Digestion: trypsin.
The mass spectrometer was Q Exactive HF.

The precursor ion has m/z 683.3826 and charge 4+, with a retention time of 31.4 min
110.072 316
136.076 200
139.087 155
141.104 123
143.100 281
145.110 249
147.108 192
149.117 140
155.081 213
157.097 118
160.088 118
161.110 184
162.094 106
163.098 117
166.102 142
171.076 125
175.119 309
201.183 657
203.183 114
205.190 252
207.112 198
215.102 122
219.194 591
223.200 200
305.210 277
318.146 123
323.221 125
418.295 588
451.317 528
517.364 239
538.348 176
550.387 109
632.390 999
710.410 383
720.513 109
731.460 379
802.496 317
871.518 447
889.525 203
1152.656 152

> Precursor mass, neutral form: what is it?
Take the m/z, subtract 1.00728, multiply what remains by 4, and you get 2729.501 Da.

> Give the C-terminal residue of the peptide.
R (arginine).

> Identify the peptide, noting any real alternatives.
[iTRAQ8plex]-IVDVASFTSSPGLSTEDLK[iTRAQ8plex]R [very strong]

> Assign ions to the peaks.
632.39 b3 | 418.30 b1 | 871.52 b6-H2O | 710.41 y10++ | 731.46 b4 | 802.50 b5 | 175.12 y1 | 305.21 tag ion | 517.36 b2 | 889.53 b6 | 1152.66 y7 | 720.51 y3

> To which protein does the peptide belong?
Peripheral plasma membrane protein CASK (A0A3Q1G0Q3), residues 44 to 63 (other genes whose proteins hold it: 2).

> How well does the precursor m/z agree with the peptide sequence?
Expected m/z 683.3838; deviation -1.8 ppm.